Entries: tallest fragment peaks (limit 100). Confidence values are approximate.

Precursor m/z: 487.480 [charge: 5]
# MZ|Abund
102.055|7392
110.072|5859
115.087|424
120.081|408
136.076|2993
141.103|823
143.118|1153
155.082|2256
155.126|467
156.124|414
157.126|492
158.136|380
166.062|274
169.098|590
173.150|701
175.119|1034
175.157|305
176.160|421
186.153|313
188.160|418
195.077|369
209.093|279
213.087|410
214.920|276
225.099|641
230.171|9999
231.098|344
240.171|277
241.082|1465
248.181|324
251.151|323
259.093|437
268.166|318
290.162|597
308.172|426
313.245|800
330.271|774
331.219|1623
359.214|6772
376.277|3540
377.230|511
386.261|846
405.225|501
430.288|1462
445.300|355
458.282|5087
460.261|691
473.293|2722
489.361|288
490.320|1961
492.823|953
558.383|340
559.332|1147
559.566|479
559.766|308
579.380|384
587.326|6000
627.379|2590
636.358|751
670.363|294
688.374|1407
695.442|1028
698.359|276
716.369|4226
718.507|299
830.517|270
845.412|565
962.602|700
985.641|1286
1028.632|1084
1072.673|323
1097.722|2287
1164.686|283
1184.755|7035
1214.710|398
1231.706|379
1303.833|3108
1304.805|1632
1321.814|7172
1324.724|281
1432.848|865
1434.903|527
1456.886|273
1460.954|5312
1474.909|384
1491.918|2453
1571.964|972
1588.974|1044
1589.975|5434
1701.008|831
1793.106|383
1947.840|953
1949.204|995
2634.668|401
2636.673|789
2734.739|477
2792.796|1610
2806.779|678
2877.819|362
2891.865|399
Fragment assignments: 102.055 (imm E), 110.072 (imm H), 155.082 (int PG), 225.099 (int HS), 230.171 (cleaved tag), 231.098 (int EE-28), 241.082 (int EE-18), 251.151 (int IH), 259.093 (int EE), 268.166 (int PGI), 308.172 (int GIH), 331.219 (a1), 359.214 (b1), 376.277 (y1), 405.225 (int PGIH), 430.288 (a2), 458.282 (b2), 473.293 (y2-17), 490.320 (y2), 492.823 (y4(2+)), 558.383 (int SLK[TMT6plex]), 559.332 (a3), 587.326 (b3), 627.379 (y3), 688.374 (a4), 695.442 (int HSLK[TMT6plex]), 698.359 (b4-18), 716.369 (b4), 845.412 (b5), 1097.722 (y5), 1184.755 (y6), 1321.814 (y7), 1434.903 (y8), 1491.918 (y9), 1588.974 (y10)
Peptide: [TMT6plex]-EVEEEPGIHSLK[TMT6plex]HNK[TMT6plex]
Confidence in the match: 99%
Modifications: a TMT 6/10/11-plex tag on the N-terminus, a TMT 6/10/11-plex tag on K12 and a TMT 6/10/11-plex tag on K15; Bonds covered: 14 of 14; From protein: Hypoxia up-regulated protein 1 (HYOU1, Q9Y4L1); Location: 452-466; Taxon: Homo sapiens; Order not shown by the fragments: none

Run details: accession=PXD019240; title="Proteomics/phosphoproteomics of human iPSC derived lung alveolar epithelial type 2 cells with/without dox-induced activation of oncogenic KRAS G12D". In terms of species, the sample is from Homo sapiens. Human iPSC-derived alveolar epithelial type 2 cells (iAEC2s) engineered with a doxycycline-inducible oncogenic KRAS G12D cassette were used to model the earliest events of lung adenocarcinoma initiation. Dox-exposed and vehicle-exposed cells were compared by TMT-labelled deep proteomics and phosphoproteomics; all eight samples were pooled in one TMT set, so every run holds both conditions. The sample: strain: iPSC line with NKX2-1 GFP and SFTPC tdTomato reporters; material: iPSC-derived alveolar epithelial type 2 cells; genotype: doxycycline-inducible KRAS G12D in AAVS1; extract: whole proteome; tmt mix: doxycycline vs vehicle. Proteins were proteolysed with trypsin. The mass spectrometer used for acquisition was Q Exactive HF-X. Note that fragments of known charge are reported as if singly charged.